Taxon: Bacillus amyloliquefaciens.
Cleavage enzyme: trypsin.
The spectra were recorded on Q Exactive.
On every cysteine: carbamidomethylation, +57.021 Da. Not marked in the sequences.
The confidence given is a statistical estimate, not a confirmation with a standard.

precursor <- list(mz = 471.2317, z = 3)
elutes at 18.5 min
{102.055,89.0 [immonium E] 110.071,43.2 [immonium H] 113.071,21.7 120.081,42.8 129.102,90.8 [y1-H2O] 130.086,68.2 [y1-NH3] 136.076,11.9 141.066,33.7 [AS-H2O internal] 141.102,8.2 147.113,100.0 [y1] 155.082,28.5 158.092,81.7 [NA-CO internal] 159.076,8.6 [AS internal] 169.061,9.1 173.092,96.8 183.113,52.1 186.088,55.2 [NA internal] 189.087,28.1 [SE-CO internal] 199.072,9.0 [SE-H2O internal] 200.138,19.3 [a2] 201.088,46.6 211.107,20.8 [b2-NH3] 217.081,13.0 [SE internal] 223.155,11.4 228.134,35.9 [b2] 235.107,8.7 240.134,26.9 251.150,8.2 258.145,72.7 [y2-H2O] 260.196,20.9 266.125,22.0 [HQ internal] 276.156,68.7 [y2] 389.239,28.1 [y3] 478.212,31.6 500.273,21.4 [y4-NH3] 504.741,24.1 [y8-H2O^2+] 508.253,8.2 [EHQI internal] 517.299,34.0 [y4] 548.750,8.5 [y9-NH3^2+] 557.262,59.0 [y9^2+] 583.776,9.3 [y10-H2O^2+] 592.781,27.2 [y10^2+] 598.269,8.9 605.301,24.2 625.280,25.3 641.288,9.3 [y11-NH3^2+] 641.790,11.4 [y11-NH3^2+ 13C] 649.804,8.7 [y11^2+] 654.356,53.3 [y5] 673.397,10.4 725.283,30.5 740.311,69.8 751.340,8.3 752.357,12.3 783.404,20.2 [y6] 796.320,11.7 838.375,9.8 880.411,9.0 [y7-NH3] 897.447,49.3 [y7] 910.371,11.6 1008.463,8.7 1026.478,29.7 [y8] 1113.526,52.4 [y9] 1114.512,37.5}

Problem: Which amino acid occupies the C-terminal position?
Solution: Lysine, i.e. K.

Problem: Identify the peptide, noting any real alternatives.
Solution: INASENEHQIEK (prob. 0.99)

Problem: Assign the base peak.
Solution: m/z: 147.113 | Ion: y1 | Description: the last residue (K), charge 1+

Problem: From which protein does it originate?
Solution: Ketol-acid reductoisomerase (NADP(+)) (ilvC, A0AAP3YD68), residues 304 to 315.

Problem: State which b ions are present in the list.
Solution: b2.

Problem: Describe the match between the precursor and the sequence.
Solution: Error in ppm: -0.5 (calculated m/z 471.2319).